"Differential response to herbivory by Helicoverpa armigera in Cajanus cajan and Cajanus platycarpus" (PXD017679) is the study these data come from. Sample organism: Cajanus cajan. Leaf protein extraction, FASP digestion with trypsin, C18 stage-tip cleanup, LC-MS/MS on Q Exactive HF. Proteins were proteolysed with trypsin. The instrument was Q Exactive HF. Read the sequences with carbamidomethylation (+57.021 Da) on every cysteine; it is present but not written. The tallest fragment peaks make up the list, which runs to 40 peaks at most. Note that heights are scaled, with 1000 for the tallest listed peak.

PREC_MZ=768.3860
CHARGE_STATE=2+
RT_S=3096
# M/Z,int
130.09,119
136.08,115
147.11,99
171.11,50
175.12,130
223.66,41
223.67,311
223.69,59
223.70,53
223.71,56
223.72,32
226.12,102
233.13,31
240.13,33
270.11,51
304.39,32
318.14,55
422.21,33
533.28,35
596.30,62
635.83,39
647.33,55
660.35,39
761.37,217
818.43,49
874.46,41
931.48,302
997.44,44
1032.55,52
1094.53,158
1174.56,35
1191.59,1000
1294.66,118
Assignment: TDKPYGINGGMNLR
Confidence: very strong
Chemical formula: C65H106N20O21S; Calculated mass: 1534.7562 Da; Share of listed intensity explained: 62%; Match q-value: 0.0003; Protein: Photosystem II 10 kDa polypeptide, chloroplastic (KK1_014449, A0A151SW65); Species: Cajanus cajan; Measured neutral mass: 1534.757 Da; Order taken from the database: T1-D2, G9-L13
Peak identities: 175.12 = y(1), 647.33 = y(6), 761.37 = y(7), 874.46 = y(8), 931.48 = y(9), 1094.53 = y(10), 1191.59 = y(11), 596.30 = y(11)(2+), 660.35 = y(12)(2+), 1174.56 = y(11)-NH3, 171.11 = internal-GI, 318.14 = internal-PYG, 136.08 = immonium Y